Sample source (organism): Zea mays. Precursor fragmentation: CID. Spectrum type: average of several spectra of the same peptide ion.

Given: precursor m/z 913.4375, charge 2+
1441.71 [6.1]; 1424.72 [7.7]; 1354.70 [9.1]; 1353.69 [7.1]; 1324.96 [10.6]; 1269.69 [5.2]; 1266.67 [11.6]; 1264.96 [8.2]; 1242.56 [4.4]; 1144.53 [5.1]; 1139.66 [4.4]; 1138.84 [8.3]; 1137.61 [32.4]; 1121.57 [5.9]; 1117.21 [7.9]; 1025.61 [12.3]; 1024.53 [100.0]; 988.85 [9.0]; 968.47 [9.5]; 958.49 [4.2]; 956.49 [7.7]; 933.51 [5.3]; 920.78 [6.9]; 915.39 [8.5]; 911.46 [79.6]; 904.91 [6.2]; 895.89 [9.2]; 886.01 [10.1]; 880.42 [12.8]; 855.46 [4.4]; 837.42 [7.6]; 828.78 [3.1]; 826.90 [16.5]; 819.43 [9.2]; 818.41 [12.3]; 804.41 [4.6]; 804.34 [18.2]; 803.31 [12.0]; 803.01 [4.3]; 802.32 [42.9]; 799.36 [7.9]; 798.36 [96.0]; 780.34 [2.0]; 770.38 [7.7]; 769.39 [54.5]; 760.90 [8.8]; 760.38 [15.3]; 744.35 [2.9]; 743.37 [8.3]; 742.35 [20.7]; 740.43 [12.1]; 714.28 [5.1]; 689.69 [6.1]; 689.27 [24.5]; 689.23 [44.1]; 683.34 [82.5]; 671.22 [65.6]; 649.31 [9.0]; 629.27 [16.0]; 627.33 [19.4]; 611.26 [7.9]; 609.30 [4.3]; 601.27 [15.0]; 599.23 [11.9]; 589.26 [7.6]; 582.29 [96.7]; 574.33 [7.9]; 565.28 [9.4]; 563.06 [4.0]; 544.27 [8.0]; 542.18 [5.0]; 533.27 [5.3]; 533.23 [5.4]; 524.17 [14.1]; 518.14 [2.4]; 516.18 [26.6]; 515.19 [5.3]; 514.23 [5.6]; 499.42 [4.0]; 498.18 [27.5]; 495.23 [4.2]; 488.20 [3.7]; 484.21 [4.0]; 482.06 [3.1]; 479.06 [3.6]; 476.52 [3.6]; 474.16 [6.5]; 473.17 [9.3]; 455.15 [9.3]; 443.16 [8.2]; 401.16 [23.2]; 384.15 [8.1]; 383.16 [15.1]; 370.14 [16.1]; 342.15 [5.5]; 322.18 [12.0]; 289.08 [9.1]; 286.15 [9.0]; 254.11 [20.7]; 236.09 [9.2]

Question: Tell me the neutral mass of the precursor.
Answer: The expression (m/z − 1.00728) × 2 evaluates to 1824.860 Da.

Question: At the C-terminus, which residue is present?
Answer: Arginine, symbol R.

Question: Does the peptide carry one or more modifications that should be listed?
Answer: Yes, the peptide bears acetylation on the N-terminus.

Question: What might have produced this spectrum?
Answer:
* (+42.01)-MDPSSEIILDTPYFR - 99%

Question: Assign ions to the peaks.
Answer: y8 = 1024.53, y4 = 582.29, y6 = 798.36, y5 = 683.34, y7 = 911.46, b6-H2O = 671.22, y13++ = 769.39, b6 = 689.23, b7 = 802.32, y9 = 1137.61, PSSE internal = 401.16, PSSEII internal = 627.33, y14++ = 826.90, y13-H2O++ = 760.38, y14-NH3++ = 818.41, y2 = 322.18, b7 M+1 = 803.31, y10 = 1266.67, y4-NH3 = 565.28, b4-H2O = 455.15, b4 = 473.17, b2 = 289.08, y11 M+1 = 1354.70, b8 = 915.39, y6 M+1 = 799.36, y11 = 1353.69, parent-NH3++ = 904.91, b5-H2O = 542.18, y6-H2O = 780.34

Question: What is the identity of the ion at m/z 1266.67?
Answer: The peak at m/z 1266.67 is y10: the last 10 residues (EIILDTPYFR), charge 1+.

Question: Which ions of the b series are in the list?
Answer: b2, b4, b6, b7 and b8.

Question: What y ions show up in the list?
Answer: y2, y4, y5, y6, y7, y8, y9, y10, y11, y13 and y14.